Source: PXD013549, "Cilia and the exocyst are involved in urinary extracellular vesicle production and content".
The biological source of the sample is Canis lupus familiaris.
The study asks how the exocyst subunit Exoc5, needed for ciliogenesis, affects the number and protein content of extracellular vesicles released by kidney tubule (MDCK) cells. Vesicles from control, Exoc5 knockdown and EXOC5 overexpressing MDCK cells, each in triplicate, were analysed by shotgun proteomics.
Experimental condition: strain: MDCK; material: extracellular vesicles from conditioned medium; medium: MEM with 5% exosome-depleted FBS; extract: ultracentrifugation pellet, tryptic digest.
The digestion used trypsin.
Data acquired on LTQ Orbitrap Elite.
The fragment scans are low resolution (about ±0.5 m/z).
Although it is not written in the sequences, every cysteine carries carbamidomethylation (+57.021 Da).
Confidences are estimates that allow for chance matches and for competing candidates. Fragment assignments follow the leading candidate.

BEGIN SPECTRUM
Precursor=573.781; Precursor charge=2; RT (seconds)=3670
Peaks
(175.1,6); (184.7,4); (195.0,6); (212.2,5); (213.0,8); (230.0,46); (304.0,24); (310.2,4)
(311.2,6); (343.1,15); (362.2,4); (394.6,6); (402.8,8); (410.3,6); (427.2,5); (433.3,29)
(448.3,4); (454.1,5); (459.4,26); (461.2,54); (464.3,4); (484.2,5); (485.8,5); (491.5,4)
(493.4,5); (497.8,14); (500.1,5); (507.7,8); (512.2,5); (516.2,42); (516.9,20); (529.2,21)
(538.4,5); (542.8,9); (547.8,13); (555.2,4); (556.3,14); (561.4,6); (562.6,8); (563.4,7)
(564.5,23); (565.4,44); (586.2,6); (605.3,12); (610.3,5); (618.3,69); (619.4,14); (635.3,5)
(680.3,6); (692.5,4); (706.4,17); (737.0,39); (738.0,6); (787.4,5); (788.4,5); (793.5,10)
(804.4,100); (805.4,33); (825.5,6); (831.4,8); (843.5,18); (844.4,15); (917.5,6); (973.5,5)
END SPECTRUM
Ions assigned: 175.1 is y1, 304.0 is y2, 433.3 is y3, 561.4 is y4, 618.3 is y5, 804.4 is y6, 402.8 is y6 2+, 917.5 is y7, 459.4 is y7 2+, 516.2 is y8 2+, 230.0 is b2, 343.1 is b3, 529.2 is b4, 586.2 is b5, 843.5 is b7, 213.0 is b2-NH3, 512.2 is b4-NH3, 825.5 is b7-H2O, 564.5 is precursor-H2O 2+, 619.4 is y5 13C, 805.4 is y6 13C
Match: DNIWGKEER, probability 99%
Elemental formula: C49H75N15O17; Share of listed intensity explained: 54%; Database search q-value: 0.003; Measured neutral mass: 1145.547 Da; Order not fixed by the main ion series: none